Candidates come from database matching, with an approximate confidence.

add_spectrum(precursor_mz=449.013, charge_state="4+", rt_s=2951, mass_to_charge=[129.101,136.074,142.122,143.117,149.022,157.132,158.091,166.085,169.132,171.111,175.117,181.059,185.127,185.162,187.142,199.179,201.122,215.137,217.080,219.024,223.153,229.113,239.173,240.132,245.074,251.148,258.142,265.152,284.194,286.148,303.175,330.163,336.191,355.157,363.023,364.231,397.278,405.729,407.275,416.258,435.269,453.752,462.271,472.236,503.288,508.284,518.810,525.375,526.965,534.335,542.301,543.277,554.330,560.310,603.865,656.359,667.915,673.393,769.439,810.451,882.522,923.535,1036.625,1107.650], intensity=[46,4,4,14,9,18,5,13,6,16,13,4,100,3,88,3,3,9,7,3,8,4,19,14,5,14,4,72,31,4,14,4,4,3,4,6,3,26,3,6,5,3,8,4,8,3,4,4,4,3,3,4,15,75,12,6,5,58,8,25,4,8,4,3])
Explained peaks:
* 175.117 = y1
* 303.175 = y3
* 416.258 = y4
* 503.288 = y5
* 560.310 = y6
* 673.393 = y7
* 810.451 = y8
* 405.729 = y8(2+)
* 923.535 = y9
* 462.271 = y9(2+)
* 1036.625 = y10
* 518.810 = y10(2+)
* 1107.650 = y11
* 554.330 = y11(2+)
* 603.865 = y12(2+)
* 667.915 = y13(2+)
* 526.965 = y15(3+)
* 215.137 = b2
* 330.163 = b3
* 158.091 = y1-NH3
* 286.148 = y3-NH3
* 542.301 = y6-H2O
* 187.142 = a2
* 143.117 = int VA-CO
* 157.132 = int AL-CO
* 171.111 = int VA
* 185.127 = int AL
* 201.122 = int SL
* 217.080 = int DE-CO
* 223.153 = int LH-CO
* 240.132 = int EK-H2O
* 245.074 = int DE
* 251.148 = int LH
* 258.142 = int EK
* 284.194 = int VAL
* 364.231 = int LLH
* 397.278 = int VALL
* 435.269 = int ALLH
* 472.236 = int DEKV
Rank 1: TLDEKVALLHLGSLGAR
Match probability: 0.99
Not ruled out: none
Mods: none
Formula: C79H137N23O24
Monoisotopic mass: 1792.0207 Da
Cleavages seen: 14 of 16
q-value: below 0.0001
Organism: Phaeodactylum tricornutum

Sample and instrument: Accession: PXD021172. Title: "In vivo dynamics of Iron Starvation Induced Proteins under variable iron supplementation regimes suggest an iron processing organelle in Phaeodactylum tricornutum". The sample comes from Phaeodactylum tricornutum. The sample: material: cells. Digestion: trypsin. Measurements were performed with Q Exactive Plus as the instrument.